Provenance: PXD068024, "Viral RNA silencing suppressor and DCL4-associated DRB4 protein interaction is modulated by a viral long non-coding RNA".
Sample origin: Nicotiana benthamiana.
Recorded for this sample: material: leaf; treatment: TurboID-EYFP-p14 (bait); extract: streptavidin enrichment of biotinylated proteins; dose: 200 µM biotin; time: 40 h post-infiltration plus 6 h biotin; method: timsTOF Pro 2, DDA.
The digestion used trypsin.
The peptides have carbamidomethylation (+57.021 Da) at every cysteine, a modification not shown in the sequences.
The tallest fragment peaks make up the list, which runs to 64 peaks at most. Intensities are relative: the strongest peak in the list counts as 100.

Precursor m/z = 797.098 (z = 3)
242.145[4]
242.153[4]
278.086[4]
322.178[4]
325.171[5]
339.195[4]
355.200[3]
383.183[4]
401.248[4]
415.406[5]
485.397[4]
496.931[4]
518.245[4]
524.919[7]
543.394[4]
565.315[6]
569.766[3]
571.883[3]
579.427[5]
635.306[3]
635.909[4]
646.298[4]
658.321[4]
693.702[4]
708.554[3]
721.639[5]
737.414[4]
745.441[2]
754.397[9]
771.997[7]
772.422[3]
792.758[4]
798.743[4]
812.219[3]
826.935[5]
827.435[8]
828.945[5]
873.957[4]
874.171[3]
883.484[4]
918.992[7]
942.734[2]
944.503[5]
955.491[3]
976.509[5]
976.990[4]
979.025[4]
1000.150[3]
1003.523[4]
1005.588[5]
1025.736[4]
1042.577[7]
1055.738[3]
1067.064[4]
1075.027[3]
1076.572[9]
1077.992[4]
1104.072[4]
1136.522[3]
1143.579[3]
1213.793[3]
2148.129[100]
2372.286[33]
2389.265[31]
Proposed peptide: QIPVDAIFQKDEM(ox)IDIIGVTK (0.90)
Modified residues: oxidation on M13
Monoisotopic mass: 2388.2610 Da
Bond coverage: 6 of 20
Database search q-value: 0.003
Observed mass: 2388.272 Da
Peak labels:
242.145[4] = unassigned
242.153[4] = b2
278.086[4] = unassigned
322.178[4] = b3-NH3
325.171[5] = unassigned
339.195[4] = unassigned
355.200[3] = unassigned
383.183[4] = unassigned
401.248[4] = unassigned
415.406[5] = unassigned
485.397[4] = unassigned
496.931[4] = unassigned
518.245[4] = unassigned
524.919[7] = unassigned
543.394[4] = unassigned
565.315[6] = unassigned
569.766[3] = unassigned
571.883[3] = unassigned
579.427[5] = unassigned
635.306[3] = unassigned
635.909[4] = unassigned
646.298[4] = unassigned
658.321[4] = unassigned
693.702[4] = unassigned
708.554[3] = unassigned
721.639[5] = unassigned
737.414[4] = b7
745.441[2] = y7
754.397[9] = unassigned
771.997[7] = unassigned
772.422[3] = unassigned
792.758[4] = unassigned
798.743[4] = unassigned
812.219[3] = unassigned
826.935[5] = y14++
827.435[8] = y14++ isotope
828.945[5] = unassigned
873.957[4] = unassigned
874.171[3] = unassigned
883.484[4] = y15++
918.992[7] = y16++
942.734[2] = unassigned
944.503[5] = y17-CH4SO++
955.491[3] = unassigned
976.509[5] = y17++
976.990[4] = unassigned
979.025[4] = unassigned
1000.150[3] = unassigned
1003.523[4] = unassigned
1005.588[5] = unassigned
1025.736[4] = unassigned
1042.577[7] = unassigned
1055.738[3] = unassigned
1067.064[4] = unassigned
1075.027[3] = unassigned
1076.572[9] = unassigned
1077.992[4] = unassigned
1104.072[4] = unassigned
1136.522[3] = unassigned
1143.579[3] = unassigned
1213.793[3] = unassigned
2148.129[100] = y19
2372.286[33] = unassigned
2389.265[31] = parent